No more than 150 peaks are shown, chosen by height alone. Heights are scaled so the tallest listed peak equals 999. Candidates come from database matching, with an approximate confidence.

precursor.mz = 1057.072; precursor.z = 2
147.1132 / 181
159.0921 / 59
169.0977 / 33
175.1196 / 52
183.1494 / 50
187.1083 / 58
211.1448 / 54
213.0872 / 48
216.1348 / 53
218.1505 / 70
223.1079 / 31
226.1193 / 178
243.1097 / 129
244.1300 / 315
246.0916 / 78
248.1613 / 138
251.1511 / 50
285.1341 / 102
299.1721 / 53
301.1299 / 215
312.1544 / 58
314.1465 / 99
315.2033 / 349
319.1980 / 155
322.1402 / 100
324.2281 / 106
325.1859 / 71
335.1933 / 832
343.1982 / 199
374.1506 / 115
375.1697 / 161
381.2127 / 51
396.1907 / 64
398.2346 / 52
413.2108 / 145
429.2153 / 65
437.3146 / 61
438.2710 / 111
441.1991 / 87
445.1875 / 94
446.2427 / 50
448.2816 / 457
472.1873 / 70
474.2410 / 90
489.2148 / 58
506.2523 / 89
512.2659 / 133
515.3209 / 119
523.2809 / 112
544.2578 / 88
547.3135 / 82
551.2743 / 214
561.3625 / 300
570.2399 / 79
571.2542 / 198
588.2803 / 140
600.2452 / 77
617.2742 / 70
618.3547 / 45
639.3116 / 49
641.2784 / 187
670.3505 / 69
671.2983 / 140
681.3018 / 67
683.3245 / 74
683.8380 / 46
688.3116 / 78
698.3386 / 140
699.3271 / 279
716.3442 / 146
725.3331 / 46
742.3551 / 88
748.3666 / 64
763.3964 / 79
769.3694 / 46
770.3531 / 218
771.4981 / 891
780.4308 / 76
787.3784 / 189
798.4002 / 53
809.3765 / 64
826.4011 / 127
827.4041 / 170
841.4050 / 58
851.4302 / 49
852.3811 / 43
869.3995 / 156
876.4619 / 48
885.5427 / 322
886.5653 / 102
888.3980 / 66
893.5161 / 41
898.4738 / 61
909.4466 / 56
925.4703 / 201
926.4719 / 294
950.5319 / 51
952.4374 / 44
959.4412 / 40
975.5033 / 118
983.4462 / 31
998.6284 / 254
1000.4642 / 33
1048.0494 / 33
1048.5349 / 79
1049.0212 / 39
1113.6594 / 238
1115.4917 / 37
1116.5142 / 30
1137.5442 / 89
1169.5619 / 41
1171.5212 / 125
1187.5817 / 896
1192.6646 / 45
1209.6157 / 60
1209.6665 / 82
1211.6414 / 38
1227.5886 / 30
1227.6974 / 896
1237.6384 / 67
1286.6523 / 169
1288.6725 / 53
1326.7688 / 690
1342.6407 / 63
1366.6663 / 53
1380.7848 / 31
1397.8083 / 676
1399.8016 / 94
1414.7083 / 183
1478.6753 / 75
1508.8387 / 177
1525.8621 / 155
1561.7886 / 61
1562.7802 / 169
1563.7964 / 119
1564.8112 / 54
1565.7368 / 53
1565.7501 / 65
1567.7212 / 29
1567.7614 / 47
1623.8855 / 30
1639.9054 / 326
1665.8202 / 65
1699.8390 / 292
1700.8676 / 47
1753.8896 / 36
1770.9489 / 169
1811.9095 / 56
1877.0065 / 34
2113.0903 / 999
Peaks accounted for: [(147.1132, "y1 +K"), (248.1613, "y2 +T"), (335.1933, "y3 +S"), (448.2816, "y4 +I"), (561.3625, "y5 +L"), (771.4981, "y7 +PL"), (885.5427, "y8 +N"), (998.6284, "y9 +I"), (1113.6594, "y10 +D"), (1227.6974, "y11 +N"), (1326.7688, "y12 +V"), (1397.8083, "y13 +A"), (1525.8621, "y14 +Q"), (1639.9054, "y15 +N"), (1770.9489, "y16 +M"), (187.1083, "b2 +VS"), (244.1300, "b3 +G"), (343.1982, "b4 +V"), (474.2410, "b5 +M"), (588.2803, "b6 +N"), (716.3442, "b7 +Q"), (787.3784, "b8 +A"), (1342.6407, "b13"), (1380.7848, "y13-NH3"), (1508.8387, "y14-NH3"), (169.0977, "b2-H2O"), (226.1193, "b3-H2O"), (325.1859, "b4-H2O"), (571.2542, "b6-NH3"), (769.3694, "b8-H2O"), (770.3531, "b8-NH3"), (216.1348, "a3"), (315.2033, "a4"), (446.2427, "a5"), (183.1494, "PL-CO internal"), (211.1448, "PL internal"), (243.1097, "NQ internal"), (246.0916, "MN internal"), (299.1721, "QAV internal"), (314.1465, "NQA internal"), (324.2281, "PLL internal"), (374.1506, "MNQ internal"), (375.1697, "SGVM internal"), (437.3146, "PLLI internal"), (438.2710, "INPL internal"), (445.1875, "MNQA internal")]
Best candidate: VSGVMNQAVNDINPLLISTK - 0.99
Modifications: none | Formula: C91H157N25O30S | Theoretical neutral mass: 2112.1249 Da | Bond coverage: 17 of 19 | Source protein: Proteins of 100 residues with WXG (SRIMR7_31020, A0ABY3ZDS8) | Protein positions: 16-35 | Protein's organism: Streptomyces rimosus | Observed mass: 2112.129 Da | Stretches of unproven order: V1-S2, P14-L15

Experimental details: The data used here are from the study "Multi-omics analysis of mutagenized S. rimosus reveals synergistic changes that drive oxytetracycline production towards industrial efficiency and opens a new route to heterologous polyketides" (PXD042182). Organism(s): Streptomyces rimosus subsp. rimosus. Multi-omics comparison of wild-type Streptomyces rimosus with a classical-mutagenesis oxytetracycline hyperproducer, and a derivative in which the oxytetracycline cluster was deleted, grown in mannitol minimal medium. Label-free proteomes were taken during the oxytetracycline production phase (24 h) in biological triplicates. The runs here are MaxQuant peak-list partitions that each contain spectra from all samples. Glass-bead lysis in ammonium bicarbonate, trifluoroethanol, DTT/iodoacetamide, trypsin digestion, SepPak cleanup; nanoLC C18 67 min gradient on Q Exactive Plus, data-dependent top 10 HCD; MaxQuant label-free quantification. The sample: material: cells. The proteins were cleaved with trypsin. Fragment peaks have been charge-reduced to 1+ wherever their charge could be determined.